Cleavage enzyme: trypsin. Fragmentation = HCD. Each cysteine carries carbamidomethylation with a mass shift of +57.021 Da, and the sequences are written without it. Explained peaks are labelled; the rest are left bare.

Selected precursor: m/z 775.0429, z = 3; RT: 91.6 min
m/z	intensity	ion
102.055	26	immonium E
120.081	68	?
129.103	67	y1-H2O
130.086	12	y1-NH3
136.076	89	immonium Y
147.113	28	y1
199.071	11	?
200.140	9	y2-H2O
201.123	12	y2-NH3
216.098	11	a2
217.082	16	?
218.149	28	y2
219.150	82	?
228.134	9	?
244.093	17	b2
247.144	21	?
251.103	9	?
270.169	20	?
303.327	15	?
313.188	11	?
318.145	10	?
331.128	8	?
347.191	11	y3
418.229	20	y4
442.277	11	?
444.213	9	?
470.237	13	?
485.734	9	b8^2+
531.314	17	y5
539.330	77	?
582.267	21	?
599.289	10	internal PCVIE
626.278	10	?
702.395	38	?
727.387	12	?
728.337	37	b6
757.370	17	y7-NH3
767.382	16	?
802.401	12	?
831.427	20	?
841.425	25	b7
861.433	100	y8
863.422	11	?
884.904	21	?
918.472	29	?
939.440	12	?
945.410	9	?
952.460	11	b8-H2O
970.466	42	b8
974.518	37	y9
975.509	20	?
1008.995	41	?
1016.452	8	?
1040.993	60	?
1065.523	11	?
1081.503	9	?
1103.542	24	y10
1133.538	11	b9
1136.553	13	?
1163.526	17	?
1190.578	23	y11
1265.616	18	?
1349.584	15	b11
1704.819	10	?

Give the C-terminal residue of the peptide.
Lysine, written K.

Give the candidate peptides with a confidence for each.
{"NEKPCVIEYSEISNELAEAK": "very high"}

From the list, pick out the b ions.
b2, b6, b7, b8, b9 and b11.

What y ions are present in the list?
y1, y2, y3, y4, y5, y8, y9, y10 and y11.

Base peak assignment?
m/z 861.433 is due to y8, that is, the last 8 residues (SNELAEAK), charge 1+.

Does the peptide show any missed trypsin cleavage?
It has none.